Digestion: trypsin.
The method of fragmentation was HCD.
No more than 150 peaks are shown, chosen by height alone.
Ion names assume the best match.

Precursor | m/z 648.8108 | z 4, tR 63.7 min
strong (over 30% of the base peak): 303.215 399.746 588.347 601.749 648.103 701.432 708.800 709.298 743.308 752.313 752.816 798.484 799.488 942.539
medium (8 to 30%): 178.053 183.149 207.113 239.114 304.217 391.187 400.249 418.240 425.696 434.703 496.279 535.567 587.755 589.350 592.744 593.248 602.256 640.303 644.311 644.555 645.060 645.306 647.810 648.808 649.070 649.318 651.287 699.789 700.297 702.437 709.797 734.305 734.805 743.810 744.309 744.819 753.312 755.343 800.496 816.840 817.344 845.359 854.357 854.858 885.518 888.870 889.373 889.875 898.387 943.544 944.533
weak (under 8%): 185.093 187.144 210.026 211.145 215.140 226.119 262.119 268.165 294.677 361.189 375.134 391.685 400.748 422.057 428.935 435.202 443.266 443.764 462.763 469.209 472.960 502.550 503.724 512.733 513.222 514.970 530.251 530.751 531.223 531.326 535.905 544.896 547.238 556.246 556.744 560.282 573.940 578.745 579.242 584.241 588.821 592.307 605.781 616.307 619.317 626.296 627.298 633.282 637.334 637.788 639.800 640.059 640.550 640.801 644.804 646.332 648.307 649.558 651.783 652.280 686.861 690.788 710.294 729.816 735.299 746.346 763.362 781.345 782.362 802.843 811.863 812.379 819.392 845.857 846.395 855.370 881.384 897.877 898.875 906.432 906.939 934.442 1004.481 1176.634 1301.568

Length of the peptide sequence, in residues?
It contains 23 residues.

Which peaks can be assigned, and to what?
303.215: y2 +KR; 418.240: y3 +D; 531.326: y4 +L; 588.347: y5 +G; 294.677: y5^2; 701.432: y6 +L; 798.484: y7 +P; 399.746: y7^2; 885.518: y8 +S; 443.266: y8^2; 942.539: y9 +G; 1176.634: y11 +SF; 588.821: y11^2; 646.332: y12^2 +D; 819.392: y15^2 +SC[+57.0215]V; 906.432: y17^2 +SS; 239.114: b2 +HT; 531.223: b4 +EY; 644.311: b5 +L; 391.187: b6^2 +H; 434.703: b7^2 +S; 601.749: b10^2 +SSC[+57.0215]; 1301.568: b11 +V; 651.287: b11^2; 708.800: b12^2 +D; 752.313: b13^2 +S; 854.357: b15^2 +FG; 897.877: b16^2 +S; 462.763: y9-18^2; 637.334: y12-18^2; 686.861: y13-18^2; 626.296: b5-18; 763.362: b6-18; 425.696: b7-18^2; 469.209: b8-18^2; 512.733: b9-18^2; 592.744: b10-18^2; 699.789: b12-18^2; 743.308: b13-18^2; 816.840: b14-18^2; 845.359: b15-18^2; 888.870: b16-18^2; 616.307: a5; 644.555: precursor-17^4; 648.808: precursor^4; 183.149: PL-28 internal; 185.093: SP internal; 211.145: PL internal; 268.165: PLG internal; 375.134: C[+57.0215]VD internal; 496.279: PLGLD internal; 304.217: y2 M+1; 391.685: b6^2 M+1; 400.249: y7^2 M+1; 400.748: y7^2 M+2; 435.202: b7^2 M+1; 589.350: y5 M+1; 593.248: b10-18^2 M+1; 602.256: b10^2 M+1; 627.298: b5-18 M+1; 644.804: precursor-17^4 M+1; 645.060: precursor-17^4 M+2; 645.306: precursor-17^4 M+3; 651.783: b11^2 M+1; 652.280: b11^2 M+2; 700.297: b12-18^2 M+1; 702.437: y6 M+1; 709.298: b12^2 M+1; 709.797: b12^2 M+2; 710.294: b12^2 M+3; 743.810: b13-18^2 M+1; 744.309: b13-18^2 M+2; 752.816: b13^2 M+1; 753.312: b13^2 M+2; 799.488: y7 M+1; 800.496: y7 M+2; 817.344: b14-18^2 M+1; 845.857: b15-18^2 M+1; 854.858: b15^2 M+1; 889.373: b16-18^2 M+1; 889.875: b16-18^2 M+2; 906.939: y17^2 M+1; 943.544: y9 M+1

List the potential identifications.
HTEYLHSSSC[+57.0215]VDSFGSPLGLDKR
Conf.: very strong, 99%
Runners-up: none close

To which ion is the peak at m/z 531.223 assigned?
The m/z 531.223 peak is b4, meaning the first 4 residues (HTEY), charge 1+.

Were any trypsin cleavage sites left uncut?
Cleavage was missed after K22, for a total of 1.

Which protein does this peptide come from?
Zinc finger protein 644 (ZNF644, Q9H582), residues 604 to 626.

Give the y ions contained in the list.
y2, y3, y4, y5, y6, y7, y8, y9, y11, y12, y15 and y17.